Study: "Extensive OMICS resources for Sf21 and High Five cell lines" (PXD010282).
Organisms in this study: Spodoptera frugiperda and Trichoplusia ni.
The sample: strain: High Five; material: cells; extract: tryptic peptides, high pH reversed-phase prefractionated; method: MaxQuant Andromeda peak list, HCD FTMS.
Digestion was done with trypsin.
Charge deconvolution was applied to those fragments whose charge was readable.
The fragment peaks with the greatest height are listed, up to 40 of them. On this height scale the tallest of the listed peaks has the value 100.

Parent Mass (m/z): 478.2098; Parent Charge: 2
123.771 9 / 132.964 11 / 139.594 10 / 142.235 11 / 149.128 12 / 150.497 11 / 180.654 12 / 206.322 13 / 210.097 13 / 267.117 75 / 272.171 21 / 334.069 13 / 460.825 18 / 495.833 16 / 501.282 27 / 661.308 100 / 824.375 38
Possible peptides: {"MYC[Carbamidomethyl]TQPR": "99%"}
Elemental formula: C39H62N12O12S2 | Precursor mass error: -0.1 ppm | Share of listed intensity explained: 64% | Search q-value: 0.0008 | Organism: Trichoplusia ni | Neutral mass: 954.405 Da | Residues whose order the peaks leave open: T4-Q5, P6-R7
Assigned peaks:
| m/z | ion |
|---|---|
| 267.117 | a2 |
| 272.171 | y2 |
| 501.282 | y4 |
| 661.308 | y5 |
| 824.375 | y6 |